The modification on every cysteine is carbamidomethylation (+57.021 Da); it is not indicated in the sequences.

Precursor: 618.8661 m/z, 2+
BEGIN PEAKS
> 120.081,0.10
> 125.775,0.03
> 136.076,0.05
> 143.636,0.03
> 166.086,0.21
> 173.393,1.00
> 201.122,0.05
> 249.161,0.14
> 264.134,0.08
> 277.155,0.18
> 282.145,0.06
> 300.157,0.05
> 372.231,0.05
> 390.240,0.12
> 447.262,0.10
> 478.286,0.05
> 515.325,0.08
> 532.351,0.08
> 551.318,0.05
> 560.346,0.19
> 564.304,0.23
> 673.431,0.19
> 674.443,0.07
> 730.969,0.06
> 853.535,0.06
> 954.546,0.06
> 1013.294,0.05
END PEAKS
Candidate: YLLIGLPTTVF - confident, 99%
Chemical formula: C62H97N11O15; Precursor mass error: +0.9 ppm; Intensity explained: 50%; Backbone bonds with an ion: 5 of 10; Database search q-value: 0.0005; Neutral mass: 1235.718 Da
Annotated peaks: immonium F = 120.081, immonium Y = 136.076, y_1 = 166.086, int TV = 201.122, a_2 = 249.161, b_2 = 277.155, int PTT-18 = 282.145, int PTT = 300.157, b_3-18 = 372.231, b_3 = 390.240, a_5 = 532.351, b_5 = 560.346, y_5 = 564.304, b_6 = 673.431

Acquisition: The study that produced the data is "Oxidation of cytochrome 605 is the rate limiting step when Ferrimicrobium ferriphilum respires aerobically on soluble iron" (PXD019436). Sample organism: Ferrimicrobium acidiphilum DSM 19497. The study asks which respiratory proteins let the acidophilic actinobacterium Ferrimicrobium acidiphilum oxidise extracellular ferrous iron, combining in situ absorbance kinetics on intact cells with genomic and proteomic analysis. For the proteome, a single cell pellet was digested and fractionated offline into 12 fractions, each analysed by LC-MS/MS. Recorded for this sample: run type: fraction series; strain: DSM 19497; material: cells; fraction: basic reverse phase fraction 06. The digesting enzyme was trypsin. The instrument was Orbitrap Fusion, and the fragmentation method was HCD.